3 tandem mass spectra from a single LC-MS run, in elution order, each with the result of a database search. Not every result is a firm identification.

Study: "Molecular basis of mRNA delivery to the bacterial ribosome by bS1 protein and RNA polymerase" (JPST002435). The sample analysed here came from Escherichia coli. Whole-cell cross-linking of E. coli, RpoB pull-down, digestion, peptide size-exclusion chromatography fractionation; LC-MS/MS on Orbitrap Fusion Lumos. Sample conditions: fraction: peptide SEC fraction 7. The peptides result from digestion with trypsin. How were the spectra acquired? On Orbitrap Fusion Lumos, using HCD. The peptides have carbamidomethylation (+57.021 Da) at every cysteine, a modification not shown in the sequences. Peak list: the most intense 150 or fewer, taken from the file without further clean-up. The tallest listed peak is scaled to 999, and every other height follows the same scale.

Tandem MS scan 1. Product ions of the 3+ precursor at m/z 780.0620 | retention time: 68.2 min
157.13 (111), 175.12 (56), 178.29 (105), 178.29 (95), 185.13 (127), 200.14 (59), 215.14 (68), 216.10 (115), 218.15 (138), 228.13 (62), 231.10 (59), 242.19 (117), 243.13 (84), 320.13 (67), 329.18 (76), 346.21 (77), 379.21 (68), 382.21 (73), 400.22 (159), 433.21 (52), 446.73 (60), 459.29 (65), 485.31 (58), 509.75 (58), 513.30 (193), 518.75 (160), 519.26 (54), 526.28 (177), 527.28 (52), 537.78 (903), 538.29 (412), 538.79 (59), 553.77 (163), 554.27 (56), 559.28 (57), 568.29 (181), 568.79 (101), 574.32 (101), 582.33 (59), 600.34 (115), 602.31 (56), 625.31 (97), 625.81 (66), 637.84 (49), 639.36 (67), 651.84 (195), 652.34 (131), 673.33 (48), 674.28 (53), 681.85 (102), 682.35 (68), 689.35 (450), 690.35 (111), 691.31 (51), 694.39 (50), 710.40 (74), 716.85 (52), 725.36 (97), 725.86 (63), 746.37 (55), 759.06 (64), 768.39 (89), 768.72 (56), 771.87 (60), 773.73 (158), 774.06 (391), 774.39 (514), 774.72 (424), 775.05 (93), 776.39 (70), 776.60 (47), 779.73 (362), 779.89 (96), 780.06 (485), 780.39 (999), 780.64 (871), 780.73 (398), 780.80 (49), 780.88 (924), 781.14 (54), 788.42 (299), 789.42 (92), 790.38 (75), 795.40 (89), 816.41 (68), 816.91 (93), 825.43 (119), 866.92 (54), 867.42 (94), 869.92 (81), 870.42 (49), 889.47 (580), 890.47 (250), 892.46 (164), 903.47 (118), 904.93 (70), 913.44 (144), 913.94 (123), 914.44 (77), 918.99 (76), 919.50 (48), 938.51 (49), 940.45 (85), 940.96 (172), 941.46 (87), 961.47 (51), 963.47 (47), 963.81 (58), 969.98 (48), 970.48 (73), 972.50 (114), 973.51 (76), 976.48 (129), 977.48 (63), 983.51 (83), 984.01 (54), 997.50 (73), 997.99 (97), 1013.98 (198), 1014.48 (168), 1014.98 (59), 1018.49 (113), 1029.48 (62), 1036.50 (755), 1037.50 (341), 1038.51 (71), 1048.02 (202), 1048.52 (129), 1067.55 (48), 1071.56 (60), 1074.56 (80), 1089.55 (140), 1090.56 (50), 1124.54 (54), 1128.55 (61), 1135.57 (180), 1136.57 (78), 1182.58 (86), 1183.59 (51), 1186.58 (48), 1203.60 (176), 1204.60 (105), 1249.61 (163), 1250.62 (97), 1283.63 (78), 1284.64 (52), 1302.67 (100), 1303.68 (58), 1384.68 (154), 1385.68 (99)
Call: LASQLSGW(+3.99)ELNVM(+15.99)TVDDLQAK
Certainty: 75%
Other candidates: none close
Labelled peaks: 218.15 (y2); 346.21 (y3); 459.29 (y4); 574.32 (y5); 689.35 (y6); 788.42 (y7); 889.47 (y8); 1036.50 (y9); 518.75 (y9²⁺); 1135.57 (y10); 568.29 (y10²⁺); 1249.61 (y11); 625.31 (y11²⁺); 681.85 (y12²⁺); 746.37 (y13²⁺); 869.92 (y15²⁺); 913.44 (y16²⁺); 969.98 (y17²⁺); 185.13 (b2); 400.22 (b4); 513.30 (b5); 600.34 (b6); 976.48 (b9); 1203.60 (b11); 1302.67 (b12); 200.14 (y2-H2O); 329.18 (y3-NH3); 972.50 (y9-CH4SO); 1018.49 (y9-H2O); 509.75 (y9-H2O²⁺); 559.28 (y10-H2O²⁺); 673.33 (y12-NH3²⁺); 904.93 (y16-NH3²⁺); 961.47 (y17-NH3²⁺); 382.21 (b4-H2O); 582.33 (b6-H2O); 1071.56 (b10-H2O); 1186.58 (b11-NH3); 157.13 (a2); 485.31 (a5); 774.06 (parent-H2O³⁺); 780.06 (parent³⁺); 215.14 (EL-CO internal); 216.10 (SQ internal); 228.13 (LN internal); 243.13 (EL internal); 320.13 (W(+3.99)E internal); 433.21 (W(+3.99)EL internal); 519.26 (y9²⁺+i); 568.79 (y10²⁺+i); 625.81 (y11²⁺+i); 682.35 (y12²⁺+i); 690.35 (y6+i); 774.39 (parent-H2O³⁺+i); 774.72 (parent-H2O³⁺+2i); 775.05 (parent-H2O³⁺+3i); 780.39 (parent³⁺+i); 780.73 (parent³⁺+2i); 789.42 (y7+i); 870.42 (y15²⁺+i); 890.47 (y8+i); 913.94 (y16²⁺+i); 914.44 (y16²⁺+2i); 970.48 (y17²⁺+i); 973.51 (y9-CH4SO+i); 977.48 (b9+i); 1037.50 (y9+i); 1038.51 (y9+2i); 1136.57 (y10+i); 1204.60 (b11+i); 1250.62 (y11+i); 1303.68 (b12+i)

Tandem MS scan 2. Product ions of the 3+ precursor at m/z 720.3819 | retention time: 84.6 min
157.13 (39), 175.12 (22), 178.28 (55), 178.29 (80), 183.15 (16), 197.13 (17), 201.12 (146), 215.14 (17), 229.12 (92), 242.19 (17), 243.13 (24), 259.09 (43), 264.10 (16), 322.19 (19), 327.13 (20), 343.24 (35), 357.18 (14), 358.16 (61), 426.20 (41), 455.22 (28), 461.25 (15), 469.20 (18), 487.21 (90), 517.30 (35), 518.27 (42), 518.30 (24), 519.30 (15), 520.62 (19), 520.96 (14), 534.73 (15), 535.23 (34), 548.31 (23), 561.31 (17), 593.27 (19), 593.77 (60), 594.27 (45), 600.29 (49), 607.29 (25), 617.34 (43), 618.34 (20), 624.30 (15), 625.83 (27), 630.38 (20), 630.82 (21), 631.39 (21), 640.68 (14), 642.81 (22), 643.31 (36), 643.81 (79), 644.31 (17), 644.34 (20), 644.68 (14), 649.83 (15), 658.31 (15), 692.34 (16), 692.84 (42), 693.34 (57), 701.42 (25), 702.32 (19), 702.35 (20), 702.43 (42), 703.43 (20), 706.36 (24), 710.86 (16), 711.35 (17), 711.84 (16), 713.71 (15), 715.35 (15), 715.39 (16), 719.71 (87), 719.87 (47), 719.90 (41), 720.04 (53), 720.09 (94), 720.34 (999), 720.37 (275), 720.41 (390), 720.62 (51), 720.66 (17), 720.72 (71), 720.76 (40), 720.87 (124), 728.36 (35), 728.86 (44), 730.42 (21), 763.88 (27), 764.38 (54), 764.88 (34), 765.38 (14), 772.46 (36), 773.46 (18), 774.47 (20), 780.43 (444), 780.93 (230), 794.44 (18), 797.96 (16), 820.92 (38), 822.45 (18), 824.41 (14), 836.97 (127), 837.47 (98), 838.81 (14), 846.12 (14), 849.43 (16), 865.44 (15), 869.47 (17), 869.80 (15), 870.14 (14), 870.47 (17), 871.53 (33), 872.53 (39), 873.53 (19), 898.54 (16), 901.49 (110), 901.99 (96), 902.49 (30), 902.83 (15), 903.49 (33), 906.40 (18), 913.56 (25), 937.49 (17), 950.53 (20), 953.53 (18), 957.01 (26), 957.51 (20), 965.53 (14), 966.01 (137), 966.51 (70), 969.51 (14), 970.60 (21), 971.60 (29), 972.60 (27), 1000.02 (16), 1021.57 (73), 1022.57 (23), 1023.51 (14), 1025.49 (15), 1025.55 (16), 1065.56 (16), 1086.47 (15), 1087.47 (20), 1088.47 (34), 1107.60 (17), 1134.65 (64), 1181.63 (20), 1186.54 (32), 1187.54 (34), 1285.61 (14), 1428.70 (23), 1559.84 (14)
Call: unknown

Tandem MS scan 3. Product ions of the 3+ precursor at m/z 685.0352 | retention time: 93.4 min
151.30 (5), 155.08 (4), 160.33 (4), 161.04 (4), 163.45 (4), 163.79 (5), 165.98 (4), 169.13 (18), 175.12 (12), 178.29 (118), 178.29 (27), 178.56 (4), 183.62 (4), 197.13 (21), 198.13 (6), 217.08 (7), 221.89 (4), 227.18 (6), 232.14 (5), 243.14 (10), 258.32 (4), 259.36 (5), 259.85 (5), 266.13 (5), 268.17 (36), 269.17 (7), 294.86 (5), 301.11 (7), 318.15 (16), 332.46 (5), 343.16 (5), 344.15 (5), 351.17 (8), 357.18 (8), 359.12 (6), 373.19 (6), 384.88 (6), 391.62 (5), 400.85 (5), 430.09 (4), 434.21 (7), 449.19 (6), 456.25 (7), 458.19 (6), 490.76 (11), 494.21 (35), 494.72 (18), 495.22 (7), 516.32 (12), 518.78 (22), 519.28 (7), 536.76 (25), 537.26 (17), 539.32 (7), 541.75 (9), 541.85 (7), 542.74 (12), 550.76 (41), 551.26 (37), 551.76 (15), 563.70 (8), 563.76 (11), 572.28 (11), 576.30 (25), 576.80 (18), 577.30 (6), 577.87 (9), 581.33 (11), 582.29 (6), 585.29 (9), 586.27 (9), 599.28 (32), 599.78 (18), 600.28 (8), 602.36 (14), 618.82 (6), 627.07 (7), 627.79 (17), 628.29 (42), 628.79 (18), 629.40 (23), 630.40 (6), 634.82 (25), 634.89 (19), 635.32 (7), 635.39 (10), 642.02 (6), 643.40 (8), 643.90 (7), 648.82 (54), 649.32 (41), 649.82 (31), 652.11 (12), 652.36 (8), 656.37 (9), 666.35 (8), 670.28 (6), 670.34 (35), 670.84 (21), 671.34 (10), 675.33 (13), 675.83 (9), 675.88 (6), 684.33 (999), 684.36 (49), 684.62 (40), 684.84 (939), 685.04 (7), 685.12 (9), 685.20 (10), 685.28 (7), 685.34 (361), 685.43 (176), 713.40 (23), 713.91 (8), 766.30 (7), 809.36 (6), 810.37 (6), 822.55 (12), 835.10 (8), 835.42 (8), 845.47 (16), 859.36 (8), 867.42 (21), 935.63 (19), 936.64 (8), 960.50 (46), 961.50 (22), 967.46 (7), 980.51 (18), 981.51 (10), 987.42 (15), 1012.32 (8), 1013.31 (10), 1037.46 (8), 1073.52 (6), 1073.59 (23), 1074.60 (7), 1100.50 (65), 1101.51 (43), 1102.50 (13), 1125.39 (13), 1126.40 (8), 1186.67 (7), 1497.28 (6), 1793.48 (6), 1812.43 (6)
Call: unassigned